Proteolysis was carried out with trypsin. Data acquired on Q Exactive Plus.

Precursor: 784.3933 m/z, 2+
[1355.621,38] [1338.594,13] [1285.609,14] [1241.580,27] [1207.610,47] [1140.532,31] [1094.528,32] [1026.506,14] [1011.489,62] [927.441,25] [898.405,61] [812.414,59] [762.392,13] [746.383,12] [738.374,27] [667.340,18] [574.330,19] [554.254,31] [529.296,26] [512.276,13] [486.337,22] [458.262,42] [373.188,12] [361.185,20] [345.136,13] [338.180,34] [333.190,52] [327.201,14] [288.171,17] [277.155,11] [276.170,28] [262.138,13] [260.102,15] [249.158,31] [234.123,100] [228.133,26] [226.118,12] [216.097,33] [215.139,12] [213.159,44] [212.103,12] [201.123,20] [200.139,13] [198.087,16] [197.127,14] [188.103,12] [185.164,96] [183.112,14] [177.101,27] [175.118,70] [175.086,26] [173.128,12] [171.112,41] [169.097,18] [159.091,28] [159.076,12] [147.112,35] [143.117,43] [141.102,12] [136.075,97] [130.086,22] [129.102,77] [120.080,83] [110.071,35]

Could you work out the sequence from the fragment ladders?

Precursor record: m/z 784.3933 | charge 2+ | neutral mass 1566.772 Da.

Stepping through the y ions from the C-terminus, beginning from water plus a proton (19.018):
y1 175.118: +156.100 = R
y2 338.180: +163.062 = Y
y4 554.254: +216.074 = a mass that would fit D + T, or E + S
y5 667.340: +113.086 = L/I
y6 738.374: +71.034 = A
y7 898.405: +160.031 = C(+57.02)
y8 1011.489: +113.084 = L/I
y9 1140.532: +129.043 = E
y10 1241.580: +101.048 = T
y11 1355.621: +114.041 = N
Remainder from the last y ion to MH+: 212.16 = a mass that would fit L/I + V

For the b series, read from the N-terminus and start from a proton (1.007):
b2 213.159: +212.152 = a mass that would fit L/I + V
b3 327.201: +114.042 = N

Putting the steps together: [gap 212.152]NTELC[Carbamidomethyl]AL[gap 216.074]YR. This is not a full sequence. Leu and Ile weigh the same, so both are written L.

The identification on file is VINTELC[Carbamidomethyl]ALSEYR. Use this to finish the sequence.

VI accounts for the 212.152 gap (calc. 212.152).
SE accounts for the 216.074 gap (calc. 216.075).
Calculated mass 1566.771 Da; observed 1566.772 Da.

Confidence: high, 99%
Fragment matches: y1 at 175.12 | y2 at 338.18 | y4 at 554.25 | y5 at 667.34 | y6 at 738.37 | y7 at 898.41 | y8 at 1011.49 | y9 at 1140.53 | y10 at 1241.58 | y11 at 1355.62 | b2 at 213.16 | b3 at 327.20 | y11-NH3 at 1338.59 | a2 at 185.16 | int(NTE) at 345.14 | Y immonium at 136.08